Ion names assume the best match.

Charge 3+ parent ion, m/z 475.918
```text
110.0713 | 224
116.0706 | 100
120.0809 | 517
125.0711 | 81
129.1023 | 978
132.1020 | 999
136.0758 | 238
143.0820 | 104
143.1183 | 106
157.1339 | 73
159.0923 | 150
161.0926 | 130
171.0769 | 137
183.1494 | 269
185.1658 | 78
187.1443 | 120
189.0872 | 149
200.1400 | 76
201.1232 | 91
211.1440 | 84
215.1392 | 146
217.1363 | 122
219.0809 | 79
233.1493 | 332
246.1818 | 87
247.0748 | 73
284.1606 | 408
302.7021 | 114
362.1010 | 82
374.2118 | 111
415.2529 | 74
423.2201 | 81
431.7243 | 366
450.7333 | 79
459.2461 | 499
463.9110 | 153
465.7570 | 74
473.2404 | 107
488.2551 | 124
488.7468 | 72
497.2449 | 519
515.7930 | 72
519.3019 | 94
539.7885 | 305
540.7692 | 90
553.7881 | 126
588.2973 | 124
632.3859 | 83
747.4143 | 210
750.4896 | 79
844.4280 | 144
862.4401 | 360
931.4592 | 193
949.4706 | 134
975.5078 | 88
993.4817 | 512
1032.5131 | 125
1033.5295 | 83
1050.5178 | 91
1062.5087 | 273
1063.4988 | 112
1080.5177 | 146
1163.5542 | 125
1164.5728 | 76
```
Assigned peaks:
y1 +L: 132.10
y2 +T: 233.15
b4: 519.30
b5 +L: 632.39
b6 +D: 747.41
b6^2: 374.21
b7 +D: 862.44
b7^2: 431.72
b8 +M: 993.48
b8^2: 497.24
b9^2 +I: 553.79
y2-H2O: 215.14
y4-H2O: 415.25
b7-H2O: 844.43
b10-H2O^2: 588.30
internal DDM: 362.10
imm. Y: 136.08
Sequences that fit:
1) YRKALDDMISTL | confident
Mods: none; Monoisotopic mass: 1424.7334 Da; Explained intensity: 38%; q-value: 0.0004; Organism: Homo sapiens; Neutral mass: 1424.732 Da

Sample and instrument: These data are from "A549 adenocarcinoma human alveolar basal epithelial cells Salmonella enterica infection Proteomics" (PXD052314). The study's record names Escherichia coli and Homo sapiens. Experimental condition: strain: A549; material: cells. Was there a digestion step? No, the peptides were measured without protease treatment. How were the spectra acquired? On Orbitrap Exploris 480, using HCD.